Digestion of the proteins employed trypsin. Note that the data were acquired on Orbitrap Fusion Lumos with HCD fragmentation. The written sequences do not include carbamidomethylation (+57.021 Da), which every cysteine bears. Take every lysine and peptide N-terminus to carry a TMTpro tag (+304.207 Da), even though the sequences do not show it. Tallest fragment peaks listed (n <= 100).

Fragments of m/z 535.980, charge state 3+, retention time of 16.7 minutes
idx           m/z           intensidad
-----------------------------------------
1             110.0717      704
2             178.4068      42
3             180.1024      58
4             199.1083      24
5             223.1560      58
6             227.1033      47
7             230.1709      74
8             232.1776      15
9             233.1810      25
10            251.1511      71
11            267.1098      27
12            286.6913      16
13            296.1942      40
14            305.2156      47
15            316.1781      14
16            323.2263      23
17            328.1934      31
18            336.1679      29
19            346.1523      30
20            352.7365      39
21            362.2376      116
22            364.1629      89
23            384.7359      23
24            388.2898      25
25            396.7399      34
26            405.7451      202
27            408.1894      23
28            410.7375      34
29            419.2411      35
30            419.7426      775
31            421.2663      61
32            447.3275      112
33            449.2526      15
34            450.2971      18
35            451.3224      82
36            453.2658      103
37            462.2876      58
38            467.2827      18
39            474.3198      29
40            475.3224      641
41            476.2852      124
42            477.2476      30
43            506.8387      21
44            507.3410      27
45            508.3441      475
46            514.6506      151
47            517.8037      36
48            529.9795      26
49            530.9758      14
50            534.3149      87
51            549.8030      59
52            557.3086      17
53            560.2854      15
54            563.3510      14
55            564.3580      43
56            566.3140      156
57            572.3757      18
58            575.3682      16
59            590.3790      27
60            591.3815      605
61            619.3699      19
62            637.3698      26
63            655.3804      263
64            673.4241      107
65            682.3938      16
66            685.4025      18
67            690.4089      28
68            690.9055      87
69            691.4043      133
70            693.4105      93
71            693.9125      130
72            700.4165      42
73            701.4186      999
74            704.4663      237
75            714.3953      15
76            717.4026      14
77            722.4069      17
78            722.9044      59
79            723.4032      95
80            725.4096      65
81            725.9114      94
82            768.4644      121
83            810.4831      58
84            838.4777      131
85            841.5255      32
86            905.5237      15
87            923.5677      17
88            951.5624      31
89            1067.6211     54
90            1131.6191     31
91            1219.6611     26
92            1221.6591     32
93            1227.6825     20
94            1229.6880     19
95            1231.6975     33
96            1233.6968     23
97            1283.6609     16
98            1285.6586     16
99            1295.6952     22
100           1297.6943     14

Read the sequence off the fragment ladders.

A neutral mass of 1604.918 Da follows from the precursor at m/z 535.980 with charge 3+.

y ladder from the C-terminus, baseline water + proton = 19.018:
y1 451.3224: +432.3046 = K(+304.21)
y2 508.3441: +57.0217 = G
y3 655.3804: +147.0363 = M(+15.99)
y4 768.4644: +113.0840 = L/I
y5 905.5237: +137.0593 = H
y7 1131.6191: +226.0954 = a gap consistent with E + P
Last y ion to whole peptide (MH+): 474.31 = a gap consistent with A + V, or G + L/I, after taking off the terminal +304.21

The b ions, taken from the N-terminus, build up from a proton (1.007):
b1 362.2376: +361.2303 = G with the terminal +304.21
b2 475.3224: +113.0848 = L/I
b3 572.3757: +97.0533 = P
b4 701.4186: +129.0429 = E
b5 838.4777: +137.0591 = H
b6 951.5624: +113.0847 = L/I
MH+ minus water minus the last b ion: 636.35 = an unresolved gap

The matching peptide is GIPEHLM(ox)GK; 1604.921 Da is its calculated mass. The mass differences alone cannot distinguish L from I.

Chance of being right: 99%
What each peak is:
- y1, 451.3224
- y2, 508.3441
- y3, 655.3804
- y3²⁺, 328.1934
- y4, 768.4644
- y4²⁺, 384.7359
- y5, 905.5237
- y5²⁺, 453.2658
- y7, 1131.6191
- y7²⁺, 566.3140
- b1, 362.2376
- b2, 475.3224
- b3, 572.3757
- b4, 701.4186
- b5, 838.4777
- b5²⁺, 419.7426
- b6, 951.5624
- b6²⁺, 476.2852
- b7²⁺, 549.8030
- y3-CH4SO, 591.3815
- y3-H2O, 637.3698
- y3-CH4SO²⁺, 296.1942
- y4-CH4SO, 704.4663
- y4-CH4SO²⁺, 352.7365
- y5-CH4SO, 841.5255
- y5-CH4SO²⁺, 421.2663
- y7-CH4SO, 1067.6211
- y7-CH4SO²⁺, 534.3149
- y7-H2O²⁺, 557.3086
- y8-NH3, 1227.6825
- b5-H2O²⁺, 410.7375
- b6-H2O²⁺, 467.2827
- a2, 447.3275
- a4, 673.4241
- a5, 810.4831
- a6, 923.5677
- p-CH4SO³⁺, 514.6506
- p-H2O³⁺, 529.9795
- int(PE-CO), 199.1083
- int(HL-CO), 223.1560
- int(PE), 227.1033
- int(HL), 251.1511
- int(EH), 267.1098
- int(PEH-H2O), 346.1523
- int(PEH), 364.1629
- int(IPEH), 477.2476
- imm H, 110.0717
- intact tag, 305.2156